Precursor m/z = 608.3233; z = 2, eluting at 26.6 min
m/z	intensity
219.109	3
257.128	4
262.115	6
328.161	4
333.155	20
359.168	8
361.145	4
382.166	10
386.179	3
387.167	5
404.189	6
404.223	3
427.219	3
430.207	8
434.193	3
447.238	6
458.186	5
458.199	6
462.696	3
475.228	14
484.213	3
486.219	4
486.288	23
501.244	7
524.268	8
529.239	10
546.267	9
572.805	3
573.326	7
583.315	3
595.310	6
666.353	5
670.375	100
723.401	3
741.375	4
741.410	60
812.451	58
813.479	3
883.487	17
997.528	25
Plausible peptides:
1) AFNAAAPSPLEK: 99%
PTMs: none; Molecular formula: C55H86N14O17; Calculated mass: 1214.6295 Da; Precursor error: +2.1 ppm; Protein match: 3-deoxy-manno-octulosonate cytidylyltransferase (CCNA_03029, A0A0H3CB80); Stretches of unproven order: P9-K12
Fragment ions: b2 219.109, FN internal 262.115, NAAA internal 328.161, b3 333.155, b4-H2O 386.179, b4-NH3 387.167, b4 404.189, SPLE internal 427.219, b5-NH3 458.199, b5 475.228, y4 486.288, PSPLE internal 524.268, b6-NH3 529.239, b6 546.267, y11^2 572.805, y5 573.326, y6 670.375, y7-H2O 723.401, y7 741.410, y8 812.451, y9 883.487, y10 997.528

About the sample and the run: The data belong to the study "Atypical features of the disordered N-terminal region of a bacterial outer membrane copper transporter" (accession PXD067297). This one is from Caulobacter vibrioides NA1000. Sample details: strain: NA1000; medium: PYE. Proteins were subjected to digestion with trypsin. Tandem mass spectra were obtained on timsTOF Pro.